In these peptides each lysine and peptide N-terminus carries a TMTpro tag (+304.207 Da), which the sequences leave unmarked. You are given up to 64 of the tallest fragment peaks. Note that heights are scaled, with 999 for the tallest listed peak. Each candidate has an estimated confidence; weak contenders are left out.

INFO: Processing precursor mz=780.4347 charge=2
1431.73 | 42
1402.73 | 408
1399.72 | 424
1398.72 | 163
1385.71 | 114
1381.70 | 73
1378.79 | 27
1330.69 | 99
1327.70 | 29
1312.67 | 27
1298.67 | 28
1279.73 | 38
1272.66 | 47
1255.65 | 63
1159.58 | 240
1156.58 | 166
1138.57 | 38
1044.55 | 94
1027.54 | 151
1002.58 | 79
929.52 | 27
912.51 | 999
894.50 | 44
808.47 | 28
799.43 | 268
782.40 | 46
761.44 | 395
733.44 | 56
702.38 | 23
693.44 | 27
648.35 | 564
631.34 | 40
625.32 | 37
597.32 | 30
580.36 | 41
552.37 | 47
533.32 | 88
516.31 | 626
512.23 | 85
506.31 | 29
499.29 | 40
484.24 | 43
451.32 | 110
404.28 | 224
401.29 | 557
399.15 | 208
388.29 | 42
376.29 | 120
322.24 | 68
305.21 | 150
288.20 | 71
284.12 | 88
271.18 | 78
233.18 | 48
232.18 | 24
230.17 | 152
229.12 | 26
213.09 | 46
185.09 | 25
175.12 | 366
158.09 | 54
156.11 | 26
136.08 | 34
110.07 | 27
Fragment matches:
mz,ion
175.12,y1 +R
288.20,y2 +L
401.29,y3 +I
516.31,y4 +D
631.34,y5 +D
702.38,y6 +A
799.43,y7 +P
912.51,y8 +L
1027.54,y9 +D
1156.58,y10 +E
404.28,b1 +V
533.32,b2 +E
648.35,b3 +D
761.44,b4 +L
929.52,b6 +PA
1044.55,b7 +D
1159.58,b8 +D
1272.66,b9 +I
158.09,y1-NH3
271.18,y2-NH3
499.29,y4-NH3
782.40,y7-NH3
894.50,y8-H2O
1138.57,y10-H2O
376.29,a1
733.44,a4
229.12,int DL
284.12,int PAD
399.15,int PADD
512.23,int PADDI
625.32,int PADDIL
305.21,cleaved tag
Sequence: VEDLPADDILR
Reliability: 0.99
Alternative assignments: none close
Modifications: only the fixed ones
Monoisotopic mass: 1558.8527 Da
Mass error: +1.4 ppm
Explained intensity: 71%
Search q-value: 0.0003
Source protein: Dysferlin (Dysf, Q9ESD7)
Residues: 574-584
Species: Mus musculus
Order taken from the database: none

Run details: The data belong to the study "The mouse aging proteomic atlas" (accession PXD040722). The specimen is from Mus musculus. Recorded for this sample: strain: C57BL/6J; genotype: wild type; mixed in run: ages 6, 15, 24 and 30 months. Proteins were subjected to digestion with trypsin. MS used: Orbitrap Fusion Lumos.